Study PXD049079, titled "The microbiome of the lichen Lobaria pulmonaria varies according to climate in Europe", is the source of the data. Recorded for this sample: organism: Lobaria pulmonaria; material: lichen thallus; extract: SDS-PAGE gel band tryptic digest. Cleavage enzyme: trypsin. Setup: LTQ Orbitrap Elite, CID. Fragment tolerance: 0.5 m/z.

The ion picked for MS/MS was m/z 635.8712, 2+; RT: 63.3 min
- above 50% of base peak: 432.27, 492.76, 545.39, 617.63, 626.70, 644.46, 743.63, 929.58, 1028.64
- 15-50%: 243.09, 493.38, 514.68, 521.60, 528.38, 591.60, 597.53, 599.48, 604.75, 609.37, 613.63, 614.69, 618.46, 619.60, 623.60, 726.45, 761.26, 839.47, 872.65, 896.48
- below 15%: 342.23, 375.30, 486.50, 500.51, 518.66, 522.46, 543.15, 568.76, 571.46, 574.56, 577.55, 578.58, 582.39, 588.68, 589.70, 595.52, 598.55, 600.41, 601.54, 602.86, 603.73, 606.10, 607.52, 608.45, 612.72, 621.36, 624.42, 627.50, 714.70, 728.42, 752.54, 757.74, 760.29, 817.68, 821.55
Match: LEVGEVVIGTVR 99%
Elemental formula: C56H99N15O18; Bonds covered: 8 of 11; Residues the ladder does not order: L1-E2, T10-R12
Peak assignments: 243.09 b_2; 342.23 b_3; 375.30 y_3; 432.27 y_4; 528.38 b_5 or y_5-NH3; 545.39 y_5; 609.37 b_6-H2O; 626.70 precursor-H2O²⁺; 644.46 y_6; 726.45 b_7; 743.63 y_7; 821.55 b_8-H2O; 839.47 b_8; 872.65 y_8; 896.48 b_9; 929.58 y_9; 1028.64 y_10